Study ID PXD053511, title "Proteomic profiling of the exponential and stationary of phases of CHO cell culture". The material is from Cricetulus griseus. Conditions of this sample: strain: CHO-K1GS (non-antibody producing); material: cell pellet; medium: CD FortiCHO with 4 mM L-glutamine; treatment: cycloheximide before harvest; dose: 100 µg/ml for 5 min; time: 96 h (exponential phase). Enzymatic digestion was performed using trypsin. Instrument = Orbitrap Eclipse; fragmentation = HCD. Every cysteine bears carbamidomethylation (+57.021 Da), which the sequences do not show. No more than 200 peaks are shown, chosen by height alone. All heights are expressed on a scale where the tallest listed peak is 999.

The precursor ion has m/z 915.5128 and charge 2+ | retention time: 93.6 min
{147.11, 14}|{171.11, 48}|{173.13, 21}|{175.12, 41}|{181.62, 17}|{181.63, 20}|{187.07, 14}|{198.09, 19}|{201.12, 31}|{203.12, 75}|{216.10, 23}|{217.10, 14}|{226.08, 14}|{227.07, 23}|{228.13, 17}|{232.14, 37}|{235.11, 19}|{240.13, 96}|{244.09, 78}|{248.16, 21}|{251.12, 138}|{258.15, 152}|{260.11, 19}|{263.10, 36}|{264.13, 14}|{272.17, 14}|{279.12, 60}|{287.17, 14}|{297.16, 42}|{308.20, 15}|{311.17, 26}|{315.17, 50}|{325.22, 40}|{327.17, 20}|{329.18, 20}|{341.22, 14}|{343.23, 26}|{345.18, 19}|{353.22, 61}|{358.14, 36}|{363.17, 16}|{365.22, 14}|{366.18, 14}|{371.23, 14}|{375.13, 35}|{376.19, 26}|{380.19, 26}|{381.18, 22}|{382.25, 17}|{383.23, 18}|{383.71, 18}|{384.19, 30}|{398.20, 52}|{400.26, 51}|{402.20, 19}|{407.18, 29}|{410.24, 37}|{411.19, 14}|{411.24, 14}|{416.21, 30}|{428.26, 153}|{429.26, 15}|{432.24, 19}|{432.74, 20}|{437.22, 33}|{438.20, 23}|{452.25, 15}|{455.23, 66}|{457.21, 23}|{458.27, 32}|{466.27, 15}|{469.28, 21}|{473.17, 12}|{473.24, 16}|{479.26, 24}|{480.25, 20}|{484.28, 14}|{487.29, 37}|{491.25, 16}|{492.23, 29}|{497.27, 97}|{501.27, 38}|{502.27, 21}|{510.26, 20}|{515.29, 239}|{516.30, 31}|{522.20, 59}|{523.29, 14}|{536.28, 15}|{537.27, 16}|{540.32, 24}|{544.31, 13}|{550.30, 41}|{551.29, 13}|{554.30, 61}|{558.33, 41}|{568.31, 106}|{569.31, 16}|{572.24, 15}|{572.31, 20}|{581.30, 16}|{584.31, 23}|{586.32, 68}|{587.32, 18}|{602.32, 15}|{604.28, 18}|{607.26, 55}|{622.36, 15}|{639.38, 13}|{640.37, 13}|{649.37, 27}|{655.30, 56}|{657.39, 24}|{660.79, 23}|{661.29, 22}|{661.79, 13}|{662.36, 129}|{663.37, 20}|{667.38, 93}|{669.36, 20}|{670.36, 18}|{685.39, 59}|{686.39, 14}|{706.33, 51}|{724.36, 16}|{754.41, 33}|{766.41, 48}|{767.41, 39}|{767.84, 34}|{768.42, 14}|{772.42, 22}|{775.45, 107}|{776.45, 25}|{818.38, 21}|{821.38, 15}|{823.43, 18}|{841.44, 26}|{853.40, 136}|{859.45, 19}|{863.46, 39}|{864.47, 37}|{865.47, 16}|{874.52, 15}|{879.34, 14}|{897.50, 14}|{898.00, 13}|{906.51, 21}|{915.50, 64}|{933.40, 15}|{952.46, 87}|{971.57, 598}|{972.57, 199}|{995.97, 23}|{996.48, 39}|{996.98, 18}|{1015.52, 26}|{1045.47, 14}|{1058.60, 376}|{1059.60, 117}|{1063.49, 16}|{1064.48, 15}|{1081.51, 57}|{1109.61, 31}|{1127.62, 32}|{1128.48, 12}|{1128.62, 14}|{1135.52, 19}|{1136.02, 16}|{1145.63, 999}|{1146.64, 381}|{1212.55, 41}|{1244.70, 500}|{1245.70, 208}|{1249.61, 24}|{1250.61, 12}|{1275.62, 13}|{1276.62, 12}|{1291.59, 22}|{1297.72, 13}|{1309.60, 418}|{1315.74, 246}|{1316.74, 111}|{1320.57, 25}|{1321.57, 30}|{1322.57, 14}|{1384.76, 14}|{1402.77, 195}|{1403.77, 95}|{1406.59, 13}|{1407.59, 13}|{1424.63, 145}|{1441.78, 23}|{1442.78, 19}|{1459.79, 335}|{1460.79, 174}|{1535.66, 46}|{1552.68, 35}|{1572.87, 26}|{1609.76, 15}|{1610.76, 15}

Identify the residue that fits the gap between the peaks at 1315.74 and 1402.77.
The distance between the peaks is 87.03, which fits the residue mass of serine (S), 87.03.

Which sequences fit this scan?
1. GLSLGSAVSSPVLFSPVGR [very strong, 99%]

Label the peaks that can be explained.
1145.63 -> y11+, 971.57 -> y9+, 1244.70 -> y12+, 1146.64 -> y11+ isotope, 1058.60 -> y10+, 1459.79 -> y15+, 1315.74 -> b14+, 515.29 -> y5+, 1245.70 -> y12+ isotope, 972.57 -> y9+ isotope, 1402.77 -> b15+, 1460.79 -> y15+ isotope, 428.26 -> y4+, 258.15 -> b3+, 662.36 -> y6+, 1059.60 -> y10+ isotope, 1316.74 -> b14+ isotope, 775.45 -> y7+, 568.31 -> b7-H2O+, 497.27 -> b6-H2O+, 240.13 -> b3-H2O+, 1403.77 -> b15+ isotope, 667.38 -> b8-H2O+, 586.32 -> b7+, 353.22 -> b4-H2O+, 685.39 -> b8+, 315.17 -> GSAV internal, 171.11 -> b2+, 175.12 -> y1+, 558.33 -> a7+, 410.24 -> b5-H2O+, 232.14 -> y2+, 754.41 -> b9-H2O+, 1127.62 -> y11-H2O+, 516.30 -> y5+ isotope, 201.12 -> LS internal, 649.37 -> y13-H2O++, 841.44 -> b10-H2O+, 343.23 -> a4+, 1572.87 -> y16+, 776.45 -> y7+ isotope, 657.39 -> a8+, 1441.78 -> y15-H2O+, 216.10 -> GSA internal, 772.42 -> b9+, 906.51 -> precursor-H2O++, 173.13 -> LS-CO internal, 329.18 -> LGSA internal, 663.37 -> y6+ isotope, 345.18 -> SLGS internal, 1442.78 -> y15-H2O+ isotope, 235.11 -> FS internal, 859.45 -> b10+, 198.09 -> GSA-H2O internal, 587.32 -> b7+ isotope, 569.31 -> b7-H2O+ isotope, 429.26 -> y4+ isotope, 874.52 -> y8+, 686.39 -> b8+ isotope, 1128.62 -> y11-H2O+ isotope, 217.10 -> FS-H2O internal, 1384.76 -> b15-H2O+, 411.24 -> y4-NH3+, 371.23 -> b4+, 544.31 -> PVLFS internal, 1297.72 -> b14-H2O+
Likely interfering peptide: FMQDPMEVFVDDETK/2 at m/z 915.90, with 147.11 -> y1+, 248.16 -> y2+, 279.12 -> b2+, 407.18 -> b3+, 492.23 -> y4+, 522.20 -> b4+, 607.26 -> y5+, 706.33 -> y6+, 853.40 -> y7+, 879.34 -> b7+, 952.46 -> y8+, 1081.51 -> y9+, 1212.55 -> y10+, 1309.60 -> y11+, 1424.63 -> y12+, 1552.68 -> y13+